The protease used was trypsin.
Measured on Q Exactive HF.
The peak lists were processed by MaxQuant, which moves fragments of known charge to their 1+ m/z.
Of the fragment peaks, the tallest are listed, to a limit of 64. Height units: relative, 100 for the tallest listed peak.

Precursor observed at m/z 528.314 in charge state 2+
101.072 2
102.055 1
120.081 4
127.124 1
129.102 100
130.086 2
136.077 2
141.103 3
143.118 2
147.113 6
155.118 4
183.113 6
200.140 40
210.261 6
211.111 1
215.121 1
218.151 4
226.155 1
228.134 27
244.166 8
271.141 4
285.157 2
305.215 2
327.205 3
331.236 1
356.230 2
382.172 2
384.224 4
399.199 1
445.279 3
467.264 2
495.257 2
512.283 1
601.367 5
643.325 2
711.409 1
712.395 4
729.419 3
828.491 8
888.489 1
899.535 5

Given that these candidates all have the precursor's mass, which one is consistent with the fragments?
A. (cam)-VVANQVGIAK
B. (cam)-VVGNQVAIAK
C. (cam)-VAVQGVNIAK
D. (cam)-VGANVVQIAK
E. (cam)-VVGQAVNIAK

Select C ((cam)-VAVQGVNIAK). How many b and y ions does each candidate match? 7 for A, 4 for B, 11 for C, 6 for D and 6 for E.

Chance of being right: 0.85
Explained peaks:
m/z 101.072: imm(Q)
m/z 129.102: a1
m/z 130.086: y1-NH3
m/z 147.113: y1
m/z 200.140: a2
m/z 218.151: y2
m/z 228.134: b2
m/z 271.141: internal-GVN
m/z 285.157: internal-VQG
m/z 327.205: b3
m/z 331.236: y3
m/z 384.224: internal-VQGV
m/z 399.199: internal-QGVN
m/z 445.279: y4
m/z 495.257: b5-NH3
m/z 512.283: b5
m/z 601.367: y6
m/z 712.395: y7-NH3
m/z 729.419: y7
m/z 828.491: y8
m/z 899.535: y9